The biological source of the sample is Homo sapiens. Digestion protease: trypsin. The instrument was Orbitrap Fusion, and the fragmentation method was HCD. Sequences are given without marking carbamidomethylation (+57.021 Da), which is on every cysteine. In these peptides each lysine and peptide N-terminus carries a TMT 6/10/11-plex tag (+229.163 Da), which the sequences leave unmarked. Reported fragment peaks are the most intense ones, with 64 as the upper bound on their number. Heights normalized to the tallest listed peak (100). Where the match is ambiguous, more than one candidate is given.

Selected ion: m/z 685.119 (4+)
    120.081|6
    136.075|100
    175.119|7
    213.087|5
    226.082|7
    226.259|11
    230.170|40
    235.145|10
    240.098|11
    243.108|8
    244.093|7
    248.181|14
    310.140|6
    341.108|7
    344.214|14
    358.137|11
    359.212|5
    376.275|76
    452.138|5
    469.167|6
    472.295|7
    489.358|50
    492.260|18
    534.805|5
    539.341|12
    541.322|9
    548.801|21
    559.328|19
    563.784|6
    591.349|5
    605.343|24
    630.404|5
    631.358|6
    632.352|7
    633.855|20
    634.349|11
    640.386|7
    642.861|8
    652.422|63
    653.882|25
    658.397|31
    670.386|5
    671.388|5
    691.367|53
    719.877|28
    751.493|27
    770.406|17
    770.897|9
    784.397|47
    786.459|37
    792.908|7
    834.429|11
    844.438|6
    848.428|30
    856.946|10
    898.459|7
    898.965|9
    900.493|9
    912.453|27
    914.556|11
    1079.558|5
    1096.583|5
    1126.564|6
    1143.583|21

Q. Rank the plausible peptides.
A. NPQREEIIGN[Deamidated]GEQQYVYLK
How sure: secure, 98%

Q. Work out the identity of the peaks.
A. 136.075: Y immonium, 376.275: y1, 652.422: y3, 691.367: b10^2, 489.358: y2, 784.397: b12^2, 230.170: cleaved tag, 848.428: b13^2, 719.877: b11^2, 912.453: b14^2, 751.493: y4, 605.343: b8^2, 548.801: b7^2, 633.855: b9^2, 492.260: b6^2, 344.214: b1, 914.556: y5, 541.322: a3, 1096.583: b7, 1079.558: b7-NH3

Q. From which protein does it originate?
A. Endoribonuclease LACTB2 (LACTB2, Q53H82), residues 107 to 125.